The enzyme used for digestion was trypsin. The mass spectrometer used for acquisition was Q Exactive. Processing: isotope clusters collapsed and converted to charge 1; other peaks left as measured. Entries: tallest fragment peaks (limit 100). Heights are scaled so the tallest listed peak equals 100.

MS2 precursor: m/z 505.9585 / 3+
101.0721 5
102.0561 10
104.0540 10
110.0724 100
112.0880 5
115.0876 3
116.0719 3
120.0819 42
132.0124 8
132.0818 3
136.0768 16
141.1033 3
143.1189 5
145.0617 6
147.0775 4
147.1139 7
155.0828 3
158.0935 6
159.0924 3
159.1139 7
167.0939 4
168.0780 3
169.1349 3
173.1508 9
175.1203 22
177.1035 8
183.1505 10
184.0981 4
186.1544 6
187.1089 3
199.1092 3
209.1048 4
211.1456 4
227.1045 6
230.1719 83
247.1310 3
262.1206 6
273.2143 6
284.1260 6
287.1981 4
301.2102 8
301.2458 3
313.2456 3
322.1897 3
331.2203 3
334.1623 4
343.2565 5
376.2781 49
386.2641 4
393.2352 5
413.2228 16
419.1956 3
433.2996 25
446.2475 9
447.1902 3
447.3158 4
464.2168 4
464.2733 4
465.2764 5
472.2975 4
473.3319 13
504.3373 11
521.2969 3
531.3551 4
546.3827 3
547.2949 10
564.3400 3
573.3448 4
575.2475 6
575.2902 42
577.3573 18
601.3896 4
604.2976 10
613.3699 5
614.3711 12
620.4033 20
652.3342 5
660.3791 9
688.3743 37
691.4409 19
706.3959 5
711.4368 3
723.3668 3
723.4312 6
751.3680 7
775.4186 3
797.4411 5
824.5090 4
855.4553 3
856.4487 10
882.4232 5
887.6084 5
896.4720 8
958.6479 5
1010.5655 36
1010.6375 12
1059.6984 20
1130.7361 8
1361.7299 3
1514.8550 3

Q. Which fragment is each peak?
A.
m/z 376.28: y(1)
m/z 620.40: y(3)
m/z 691.44: y(4)
m/z 446.25: b(2)
m/z 575.29: b(3)
m/z 688.37: b(4)
m/z 413.22: b(5)^2
m/z 896.47: b(6)
m/z 547.29: a(3)
m/z 660.38: a(4)
m/z 322.19: int IHA
m/z 102.06: imm(E)
m/z 104.05: imm(M)
m/z 110.07: imm(H)
m/z 230.17: whole tag

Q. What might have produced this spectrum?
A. (tmt)-SEEIHALMK(tmt) 0.99

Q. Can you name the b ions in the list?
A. b2, b3, b4, b5 and b6.

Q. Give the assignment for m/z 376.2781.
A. For m/z 376.2781, the assignment is y(1): the last residue (K), charge 1+.

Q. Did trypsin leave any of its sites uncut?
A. No site was missed.

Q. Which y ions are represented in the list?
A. y1, y3 and y4.